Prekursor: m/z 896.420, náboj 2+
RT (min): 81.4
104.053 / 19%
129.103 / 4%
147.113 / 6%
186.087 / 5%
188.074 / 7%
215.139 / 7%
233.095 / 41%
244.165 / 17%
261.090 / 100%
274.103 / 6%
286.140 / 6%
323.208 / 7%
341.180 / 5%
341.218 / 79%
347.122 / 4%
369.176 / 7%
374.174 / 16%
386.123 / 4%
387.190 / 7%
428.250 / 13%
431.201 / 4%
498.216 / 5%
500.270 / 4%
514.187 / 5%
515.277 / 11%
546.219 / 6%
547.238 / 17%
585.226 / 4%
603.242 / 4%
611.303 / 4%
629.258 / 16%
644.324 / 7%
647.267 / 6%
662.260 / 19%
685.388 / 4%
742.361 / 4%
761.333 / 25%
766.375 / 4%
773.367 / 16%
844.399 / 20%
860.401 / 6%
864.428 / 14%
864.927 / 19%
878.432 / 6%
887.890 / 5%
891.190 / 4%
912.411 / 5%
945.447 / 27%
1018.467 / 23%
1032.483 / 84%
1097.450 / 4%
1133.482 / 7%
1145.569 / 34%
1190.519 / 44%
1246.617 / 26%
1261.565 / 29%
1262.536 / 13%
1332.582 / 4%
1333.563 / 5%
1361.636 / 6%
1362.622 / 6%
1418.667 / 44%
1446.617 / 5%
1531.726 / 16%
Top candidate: MEIGDTLSTAEESSPPK
Certainty: 99%
Mods: none
Calculated mass: 1790.8244 Da
Intensity explained: 66%
Protein: Histone-lysine N-methyltransferase SETD2 (SETD2, Q9BYW2)
Species: Homo sapiens
Neutral mass: 1790.825 Da
Residues whose order the peaks leave open: M1-E2
Labelled peaks:
104.053  Imm-M
129.103  y1-H2O
147.113  y1
215.139  int TL
233.095  a2
244.165  y2
261.090  b2
274.103  int GDT
286.140  int IGD
323.208  y3-H2O
341.218  y3
369.176  int SSPP
374.174  b3
387.190  int IGDT
428.250  y4
431.201  b4
515.277  y5
546.219  b5
629.258  b6-H2O
644.324  y6
647.267  b6
766.375  y15^2+
773.367  y7
844.399  y8
945.447  y9
1032.483  y10
1145.569  y11
1246.617  y12
1361.636  y13
1418.667  y14

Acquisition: This one is from Homo sapiens. The proteins had been digested by trypsin. Fragmentation was done with HCD.